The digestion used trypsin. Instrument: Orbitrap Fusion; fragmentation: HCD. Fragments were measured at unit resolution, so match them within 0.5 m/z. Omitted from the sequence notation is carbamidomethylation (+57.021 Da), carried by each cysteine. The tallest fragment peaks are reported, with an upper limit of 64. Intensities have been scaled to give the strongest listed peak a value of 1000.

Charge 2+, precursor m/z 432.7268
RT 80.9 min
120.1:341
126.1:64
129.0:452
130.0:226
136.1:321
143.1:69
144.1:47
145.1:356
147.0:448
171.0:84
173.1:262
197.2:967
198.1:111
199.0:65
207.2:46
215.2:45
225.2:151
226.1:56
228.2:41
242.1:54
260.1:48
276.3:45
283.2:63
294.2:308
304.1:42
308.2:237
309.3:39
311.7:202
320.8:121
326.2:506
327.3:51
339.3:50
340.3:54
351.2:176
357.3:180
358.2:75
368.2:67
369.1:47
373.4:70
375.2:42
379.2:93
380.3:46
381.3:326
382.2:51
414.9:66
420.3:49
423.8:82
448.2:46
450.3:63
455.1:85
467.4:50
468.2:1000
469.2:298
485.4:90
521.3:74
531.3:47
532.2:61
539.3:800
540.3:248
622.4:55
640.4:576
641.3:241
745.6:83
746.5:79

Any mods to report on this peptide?
Yes, it carries cyclisation to pyroglutamate on the N-terminus.

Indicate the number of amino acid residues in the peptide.
8 amino acid residues.

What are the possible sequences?
(pyro)-QITASSFK (0.99)

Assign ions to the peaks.
120.1  Imm-F
129.0  y1-H2O
147.0  y1
197.2  a2
207.2  b2-H2O
225.2  b2
276.3  y2-H2O
294.2  y2
308.2  b3-H2O
311.7  y6-H2O²⁺
320.8  y6²⁺
326.2  b3
379.2  b4-H2O
381.3  y3
382.2  y3+i
423.8  parent-H2O²⁺
450.3  y4-H2O
468.2  y4
469.2  y4+i
521.3  y5-H2O
539.3  y5
540.3  y5+i
622.4  y6-H2O
640.4  y6
641.3  y6+i